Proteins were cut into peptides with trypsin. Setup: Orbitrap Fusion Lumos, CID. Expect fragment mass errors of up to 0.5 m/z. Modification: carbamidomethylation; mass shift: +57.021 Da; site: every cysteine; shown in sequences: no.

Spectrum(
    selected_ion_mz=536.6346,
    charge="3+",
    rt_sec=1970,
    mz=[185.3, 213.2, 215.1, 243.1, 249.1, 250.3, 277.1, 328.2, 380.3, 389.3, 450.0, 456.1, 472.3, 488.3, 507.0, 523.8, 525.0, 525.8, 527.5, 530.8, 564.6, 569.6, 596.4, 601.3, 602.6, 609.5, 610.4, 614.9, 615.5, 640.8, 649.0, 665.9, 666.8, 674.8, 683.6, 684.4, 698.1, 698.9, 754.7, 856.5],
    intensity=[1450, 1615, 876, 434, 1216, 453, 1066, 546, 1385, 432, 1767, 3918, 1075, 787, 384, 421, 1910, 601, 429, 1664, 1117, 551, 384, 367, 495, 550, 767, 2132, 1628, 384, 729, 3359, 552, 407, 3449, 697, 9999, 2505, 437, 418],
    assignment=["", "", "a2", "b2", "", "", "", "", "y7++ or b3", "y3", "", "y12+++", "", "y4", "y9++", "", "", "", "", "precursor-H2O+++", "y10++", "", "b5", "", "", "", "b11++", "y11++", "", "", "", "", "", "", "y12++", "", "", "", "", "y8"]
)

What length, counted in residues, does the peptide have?
Peptide length = 14 residues.

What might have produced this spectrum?
LEHTDRPSALVLTR
Probability correct: 99%

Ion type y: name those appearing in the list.
y3, y4, y8, y9, y10, y11 and y12.

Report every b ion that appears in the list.
b2, b5 and b11.

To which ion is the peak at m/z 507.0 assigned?
The peak at m/z 507.0 comes from y9++, that is, the last 9 residues (RPSALVLTR), charge 2+.